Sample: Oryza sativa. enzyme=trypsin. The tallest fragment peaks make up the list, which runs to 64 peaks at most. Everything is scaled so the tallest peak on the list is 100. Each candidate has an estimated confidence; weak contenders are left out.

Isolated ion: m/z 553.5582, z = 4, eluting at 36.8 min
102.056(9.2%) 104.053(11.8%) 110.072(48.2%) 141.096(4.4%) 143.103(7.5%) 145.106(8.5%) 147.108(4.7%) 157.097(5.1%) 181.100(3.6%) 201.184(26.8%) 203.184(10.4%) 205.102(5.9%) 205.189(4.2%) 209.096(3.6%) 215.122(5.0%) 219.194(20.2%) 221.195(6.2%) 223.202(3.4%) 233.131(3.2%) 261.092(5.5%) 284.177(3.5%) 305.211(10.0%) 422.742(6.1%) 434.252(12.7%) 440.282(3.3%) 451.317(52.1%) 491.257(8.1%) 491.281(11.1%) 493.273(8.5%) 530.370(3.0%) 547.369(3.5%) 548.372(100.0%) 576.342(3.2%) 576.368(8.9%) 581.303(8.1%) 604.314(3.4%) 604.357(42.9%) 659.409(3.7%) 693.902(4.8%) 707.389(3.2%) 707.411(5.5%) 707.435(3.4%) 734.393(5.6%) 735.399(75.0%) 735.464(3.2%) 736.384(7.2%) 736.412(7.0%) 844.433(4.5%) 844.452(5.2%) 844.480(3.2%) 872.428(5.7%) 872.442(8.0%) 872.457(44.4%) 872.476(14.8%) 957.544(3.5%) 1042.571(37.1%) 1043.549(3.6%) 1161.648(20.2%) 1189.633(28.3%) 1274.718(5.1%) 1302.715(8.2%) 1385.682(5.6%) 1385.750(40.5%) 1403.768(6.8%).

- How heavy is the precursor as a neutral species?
  M = (m/z − 1.00728) × 4 = 2210.204 Da.

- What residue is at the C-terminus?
  K, lysine.

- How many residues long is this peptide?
  A total of 14 residues.

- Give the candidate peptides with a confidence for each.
  #1 [iTRAQ8plex]-EGLMHIGFITMEPK[iTRAQ8plex]: firm, 99%

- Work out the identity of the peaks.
  Imm-E: 102.056
Imm-M: 104.053
Imm-H: 110.072
int. ME: 261.092
intact tag: 305.211
b(1): 434.252
y(1): 451.317
b(2): 491.281
b(6)²⁺: 493.273
y(2): 548.372
a(3): 576.368
b(3): 604.357
y(3)-H2O: 659.409
b(4): 735.399
b(5): 872.457
b(7): 1042.571
b(8): 1189.633
a(9): 1274.718
b(9): 1302.715
b(10)-H2O: 1385.750
b(10): 1403.768

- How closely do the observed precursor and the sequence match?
  Calculation gives m/z 553.5586, hence an error of -0.7 ppm.

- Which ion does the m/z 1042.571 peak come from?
  Peak m/z 1042.571 -> b(7): the first 7 residues (EGLMHIG), charge 1+.

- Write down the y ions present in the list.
  y1 and y2.

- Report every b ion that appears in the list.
  b1, b2, b3, b4, b5, b6, b7, b8, b9 and b10.